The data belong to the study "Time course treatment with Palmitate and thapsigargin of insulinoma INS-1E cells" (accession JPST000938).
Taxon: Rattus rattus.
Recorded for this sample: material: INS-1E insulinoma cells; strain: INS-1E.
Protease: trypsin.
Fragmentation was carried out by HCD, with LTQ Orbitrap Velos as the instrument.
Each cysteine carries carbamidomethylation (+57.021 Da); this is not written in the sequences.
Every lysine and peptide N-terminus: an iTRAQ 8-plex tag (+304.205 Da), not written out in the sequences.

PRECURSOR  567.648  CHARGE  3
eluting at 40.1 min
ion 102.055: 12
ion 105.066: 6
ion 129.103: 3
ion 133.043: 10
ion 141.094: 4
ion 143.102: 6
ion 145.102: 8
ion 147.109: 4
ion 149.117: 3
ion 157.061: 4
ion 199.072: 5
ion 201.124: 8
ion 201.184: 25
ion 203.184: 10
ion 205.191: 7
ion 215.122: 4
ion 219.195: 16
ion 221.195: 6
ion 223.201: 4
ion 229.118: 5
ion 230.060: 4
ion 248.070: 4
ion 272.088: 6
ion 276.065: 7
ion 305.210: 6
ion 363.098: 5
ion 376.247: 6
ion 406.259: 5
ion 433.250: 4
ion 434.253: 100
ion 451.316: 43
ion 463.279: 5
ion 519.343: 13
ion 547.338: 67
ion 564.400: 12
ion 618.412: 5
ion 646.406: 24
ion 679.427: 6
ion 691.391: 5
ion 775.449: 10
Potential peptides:
- EIVESCDLK - firm
Mods: only the fixed ones
Matched intensity: 71%
Bond coverage: 7 of 8
Protein: Protein transport protein Sec31A (Sec31a, Q9Z2Q1)
Observed mass: 1699.922 Da
Interpreted peaks: 102.055 = E immonium, 133.043 = C(cam) immonium, 201.124 = int. VE-CO, 229.118 = int. VE, 230.060 = int. SC-H2O, 248.070 = int. SC, 276.065 = int. CD, 305.210 = cleaved tag, 363.098 = int. SCD, 406.259 = a1, 434.253 = b1, 451.316 = y1, 519.343 = a2, 547.338 = b2, 564.400 = y2, 618.412 = a3, 646.406 = b3, 679.427 = y3, 775.449 = b4